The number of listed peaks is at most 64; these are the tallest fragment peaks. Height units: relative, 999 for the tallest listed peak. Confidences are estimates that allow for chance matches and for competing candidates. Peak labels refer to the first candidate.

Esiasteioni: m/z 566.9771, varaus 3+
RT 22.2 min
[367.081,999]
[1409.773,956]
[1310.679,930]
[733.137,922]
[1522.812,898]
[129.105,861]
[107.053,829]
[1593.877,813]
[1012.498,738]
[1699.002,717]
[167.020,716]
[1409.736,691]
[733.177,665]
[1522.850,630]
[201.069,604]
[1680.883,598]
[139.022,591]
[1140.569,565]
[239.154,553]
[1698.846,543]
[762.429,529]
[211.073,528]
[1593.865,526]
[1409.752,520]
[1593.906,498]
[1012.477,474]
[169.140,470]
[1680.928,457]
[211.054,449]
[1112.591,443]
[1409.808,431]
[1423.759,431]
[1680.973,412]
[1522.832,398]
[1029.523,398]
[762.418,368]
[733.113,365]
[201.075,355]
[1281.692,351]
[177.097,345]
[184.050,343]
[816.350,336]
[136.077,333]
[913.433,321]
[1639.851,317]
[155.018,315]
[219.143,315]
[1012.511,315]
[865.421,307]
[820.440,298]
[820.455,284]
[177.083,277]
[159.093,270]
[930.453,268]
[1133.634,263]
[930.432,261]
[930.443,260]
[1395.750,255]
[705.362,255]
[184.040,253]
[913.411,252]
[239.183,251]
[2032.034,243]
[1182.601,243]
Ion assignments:
m/z 865.421: b(8)
m/z 1012.498: b(9)
m/z 1112.591: a(10)
m/z 1140.569: b(10)
m/z 1310.679: b(12)
m/z 1409.752: b(13)
m/z 1522.850: b(14)
m/z 1593.877: b(15)
Peptide: VPPHETFGFKVAVIAS
Match confidence: 0.90
Runners-up: none
Modifications: none
Calculated monoisotopic mass: 1697.9141 Da
Precursor error: -2.7 ppm
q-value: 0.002

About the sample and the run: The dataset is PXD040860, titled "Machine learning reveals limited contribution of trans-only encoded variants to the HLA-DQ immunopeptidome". Species: Homo sapiens. The sample: run type: fraction series; strain: IHW09072; material: HLA-homozygous B lymphoblastoid cells; medium: RPMI with 15% fetal bovine serum and sodium pyruvate; extract: HLA-DQ-bound peptides (SPVL3 antibody affinity eluate); fraction: RP-HPLC fraction 23. Take into account that no protease digestion was applied to these peptides. Recorded on TripleTOF 5600.